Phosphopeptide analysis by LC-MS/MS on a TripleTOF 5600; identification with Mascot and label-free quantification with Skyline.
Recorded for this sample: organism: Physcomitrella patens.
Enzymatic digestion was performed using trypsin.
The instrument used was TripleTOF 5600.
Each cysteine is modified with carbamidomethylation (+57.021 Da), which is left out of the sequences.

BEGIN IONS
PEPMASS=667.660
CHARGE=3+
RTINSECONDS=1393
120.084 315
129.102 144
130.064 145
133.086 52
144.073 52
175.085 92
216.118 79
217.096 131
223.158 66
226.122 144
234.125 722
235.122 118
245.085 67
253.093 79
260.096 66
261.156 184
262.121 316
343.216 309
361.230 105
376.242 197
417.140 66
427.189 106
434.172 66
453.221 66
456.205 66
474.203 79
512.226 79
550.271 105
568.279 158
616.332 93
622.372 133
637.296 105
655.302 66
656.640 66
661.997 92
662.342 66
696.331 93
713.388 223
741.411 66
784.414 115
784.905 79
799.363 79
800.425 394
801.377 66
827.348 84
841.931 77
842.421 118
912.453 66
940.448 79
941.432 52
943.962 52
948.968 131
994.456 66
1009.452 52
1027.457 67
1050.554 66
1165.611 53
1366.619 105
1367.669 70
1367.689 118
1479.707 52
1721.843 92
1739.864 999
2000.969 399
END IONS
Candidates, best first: {"NFGDSITTDHISPAGNINK": "99%"}
Monoisotopic mass: 1999.9599 Da | Explained intensity: 50% | Backbone bonds with an ion: 11 of 18 | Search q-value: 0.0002 | Precursor neutral mass: 1999.958 Da | Specificity: one end was not made by the enzyme
Assignments:
| m/z | ion |
|---|---|
| 129.102 | y1-H2O |
| 234.125 | a2 |
| 253.093 | internal DH |
| 261.156 | y2 |
| 262.121 | b2 |
| 417.140 | b4-NH3 |
| 434.172 | b4 |
| 616.332 | y6 |
| 661.997 | precursor-NH3+++ |
| 713.388 | y7 |
| 784.414 | y15++ |
| 800.425 | y8 |
| 841.931 | y16++ |
| 943.962 | y18++ |
| 1050.554 | y10 |
| 1165.611 | y11 |
| 1367.689 | y13 |
| 1721.843 | y17-H2O |
| 1739.864 | y17 |
| 2000.969 | precursor |